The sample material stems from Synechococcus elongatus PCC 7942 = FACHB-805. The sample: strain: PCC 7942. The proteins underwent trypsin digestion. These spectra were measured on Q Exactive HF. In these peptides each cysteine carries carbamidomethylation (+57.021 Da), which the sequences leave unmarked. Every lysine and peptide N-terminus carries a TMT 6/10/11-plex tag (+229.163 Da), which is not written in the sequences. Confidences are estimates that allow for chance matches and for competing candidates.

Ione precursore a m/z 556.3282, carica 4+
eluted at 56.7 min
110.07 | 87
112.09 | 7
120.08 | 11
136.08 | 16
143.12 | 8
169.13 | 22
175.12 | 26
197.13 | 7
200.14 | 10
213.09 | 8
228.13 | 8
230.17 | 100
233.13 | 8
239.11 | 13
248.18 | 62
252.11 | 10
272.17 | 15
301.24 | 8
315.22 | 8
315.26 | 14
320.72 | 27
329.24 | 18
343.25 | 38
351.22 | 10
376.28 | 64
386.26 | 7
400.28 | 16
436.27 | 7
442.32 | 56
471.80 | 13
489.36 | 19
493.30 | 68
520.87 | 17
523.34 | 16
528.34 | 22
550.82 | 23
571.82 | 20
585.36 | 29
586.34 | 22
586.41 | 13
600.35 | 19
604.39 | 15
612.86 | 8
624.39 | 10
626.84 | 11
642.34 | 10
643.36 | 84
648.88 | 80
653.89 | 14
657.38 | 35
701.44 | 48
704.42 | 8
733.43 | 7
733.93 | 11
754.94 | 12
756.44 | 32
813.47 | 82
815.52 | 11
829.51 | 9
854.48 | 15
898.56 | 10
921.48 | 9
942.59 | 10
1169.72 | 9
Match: VAQDLGIPVDQRPIDK
Probability correct: 0.98
Elemental formula: C93[13C]8H170N24[15N]2O29
Calculated monoisotopic mass: 2221.2836 Da
Precursor mass error: +0.0 ppm
Share of listed intensity explained: 47%
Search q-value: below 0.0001
Order taken from the database: Q11-R12, I14-D15
Explained peaks: 112.09 is Imm-R-NH3; 230.17 is tag ion; 301.24 is a1; 329.24 is b1; 351.22 is y4(2+); 376.28 is y1; 400.28 is b2; 493.30 is y6(2+); 528.34 is b3; 550.82 is y7(2+); 600.35 is y8(2+); 604.39 is y3; 643.36 is b4; 648.88 is y9(2+); 701.44 is y4; 733.93 is y11(2+); 756.44 is b5; 813.47 is b6
Another precursor seems to contribute: IVLPYTHNLLAEKPR, 4+, precursor 556.34. Ions: 175.12 is y1; 272.17 is y2; 442.32 is b2; 815.52 is b5; 829.51 is y5; 942.59 is y6; 1169.72 is y8